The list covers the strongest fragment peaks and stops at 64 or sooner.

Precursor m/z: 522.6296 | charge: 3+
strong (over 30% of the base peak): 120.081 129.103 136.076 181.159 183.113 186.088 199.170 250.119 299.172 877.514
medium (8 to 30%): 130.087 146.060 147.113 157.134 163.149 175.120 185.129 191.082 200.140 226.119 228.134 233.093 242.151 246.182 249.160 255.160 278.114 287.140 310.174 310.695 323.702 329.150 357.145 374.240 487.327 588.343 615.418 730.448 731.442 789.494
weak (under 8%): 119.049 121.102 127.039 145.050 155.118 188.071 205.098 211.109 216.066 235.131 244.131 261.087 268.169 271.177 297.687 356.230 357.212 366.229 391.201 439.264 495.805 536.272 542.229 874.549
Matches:
#1 NYLANIFDKLQVK, 99%
Modifications: none | Formula: C73H116N18O20 | Calculated mass: 1564.8613 Da | Bonds covered: 10 of 12 | From protein: Transcriptional regulatory protein DevR (DosR) (devR, A0A0K2G7Q0) | Residues: 190-202 | Observed mass: 1564.867 Da | Stretches of unproven order: N1-Y2, A4-N5
Ions assigned:
imm F	120.081
y1-H2O	129.103
y1-NH3	130.087
imm Y	136.076
y1	147.113
y2	246.182
a2	250.119
b2-NH3	261.087
b2	278.114
internal-LAN	299.172
y3-H2O	356.230
y3-NH3	357.212
y3	374.240
b3	391.201
y7²⁺	439.264
y4	487.327
y8²⁺	495.805
y10²⁺	588.343
y5	615.418
y6	730.448
y7	877.514

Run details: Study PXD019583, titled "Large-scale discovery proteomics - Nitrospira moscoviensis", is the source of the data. Organism of origin: Nitrospira moscoviensis. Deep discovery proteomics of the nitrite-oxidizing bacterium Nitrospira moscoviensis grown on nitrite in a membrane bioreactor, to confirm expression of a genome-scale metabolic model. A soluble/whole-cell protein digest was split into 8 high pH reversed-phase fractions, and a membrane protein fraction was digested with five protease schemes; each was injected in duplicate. Conditions of this sample: strain: M-1; genome: NZ_CP011801.1; material: cells; medium: NOB mineral salts medium with nitrite; setting: membrane bioreactor, steady state; extract: membrane protein fraction (DDM solubilised). The peptides come from proteins digested with trypsin. MS instrument: Q Exactive.